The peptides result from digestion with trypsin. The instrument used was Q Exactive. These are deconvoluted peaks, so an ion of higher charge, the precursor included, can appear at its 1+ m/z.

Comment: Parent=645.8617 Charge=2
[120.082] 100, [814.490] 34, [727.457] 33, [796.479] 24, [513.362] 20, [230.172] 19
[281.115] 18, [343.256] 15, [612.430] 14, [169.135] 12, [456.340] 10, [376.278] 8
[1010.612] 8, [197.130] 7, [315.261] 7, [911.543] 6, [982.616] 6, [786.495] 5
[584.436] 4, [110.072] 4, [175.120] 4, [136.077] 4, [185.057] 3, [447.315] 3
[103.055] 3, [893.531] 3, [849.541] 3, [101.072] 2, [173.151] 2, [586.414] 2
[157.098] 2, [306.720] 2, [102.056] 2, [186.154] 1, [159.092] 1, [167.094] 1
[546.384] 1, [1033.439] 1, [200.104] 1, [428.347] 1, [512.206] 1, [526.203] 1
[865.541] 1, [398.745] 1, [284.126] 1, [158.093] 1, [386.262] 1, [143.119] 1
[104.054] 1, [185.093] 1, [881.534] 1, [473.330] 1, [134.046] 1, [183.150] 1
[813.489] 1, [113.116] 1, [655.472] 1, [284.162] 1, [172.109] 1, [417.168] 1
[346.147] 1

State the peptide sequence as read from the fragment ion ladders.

The precursor appears at m/z 645.8617 with charge 2+; its neutral mass is 1289.709 Da.

b series, reading in from the N-terminus, initial value a proton (1.007):
b1 343.256: +342.249 = L/I with the terminal +229.16
b2 456.340: +113.084 = L/I
b3 513.362: +57.022 = G
b4 612.430: +99.068 = V
b5 727.457: +115.027 = D
b6 814.490: +87.033 = S
b7 911.543: +97.053 = P
b8 1010.612: +99.069 = V
From the final b ion to the whole peptide (MH+ minus water): 262.09 = a gap consistent with D + F, or M + M

Putting the steps together: (+229.16)-LLGVDSPV<262.09>. This is not a full sequence. Read L as L or I.

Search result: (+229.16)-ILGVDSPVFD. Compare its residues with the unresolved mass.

Gap 262.09 -> FD (262.095)
Whole peptide: calculated 1289.707 Da, measured 1289.709.

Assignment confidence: confident
Assignments:
mz,ion
120.082,imm F
134.046,y1
157.098,int. GV
169.135,int. PV-28
185.093,int. SP
197.130,int. PV
230.172,cleaved tag
281.115,y2
284.162,int. SPV
315.261,a1
343.256,b1
428.347,a2
456.340,b2
513.362,b3
584.436,a4
612.430,b4
727.457,b5
786.495,a6
796.479,b6-18
814.490,b6
893.531,b7-18
911.543,b7
982.616,a8
1010.612,b8